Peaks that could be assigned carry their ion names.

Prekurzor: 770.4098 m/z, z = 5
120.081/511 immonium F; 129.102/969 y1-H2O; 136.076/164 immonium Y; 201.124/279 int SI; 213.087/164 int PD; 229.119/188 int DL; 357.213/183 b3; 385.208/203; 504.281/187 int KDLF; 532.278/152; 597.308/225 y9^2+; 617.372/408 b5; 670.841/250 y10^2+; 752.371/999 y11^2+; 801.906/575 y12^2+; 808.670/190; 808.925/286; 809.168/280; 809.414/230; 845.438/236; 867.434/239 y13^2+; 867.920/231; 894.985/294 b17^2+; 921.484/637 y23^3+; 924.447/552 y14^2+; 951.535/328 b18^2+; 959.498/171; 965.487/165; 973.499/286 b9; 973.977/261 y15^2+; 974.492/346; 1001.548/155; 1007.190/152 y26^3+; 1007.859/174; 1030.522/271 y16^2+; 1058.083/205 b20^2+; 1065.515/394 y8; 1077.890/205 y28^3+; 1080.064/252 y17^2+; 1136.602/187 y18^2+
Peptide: IKDLFPDGSISSSTKLVLVNMVYFKGQWDREFK
Confidence in the match: very high
PTMs: none; Calculated monoisotopic mass: 3847.0019 Da; Explained intensity: 77%; Organism: Homo sapiens; Precursor neutral mass: 3847.013 Da; Order not shown by the fragments: I1-D3, L4-F5, P6-D7, G8-S9, S11-K15, G26-K33

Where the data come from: Species of origin: Homo sapiens. Peptides were generated by digestion with trypsin. Fragmentation technique: HCD.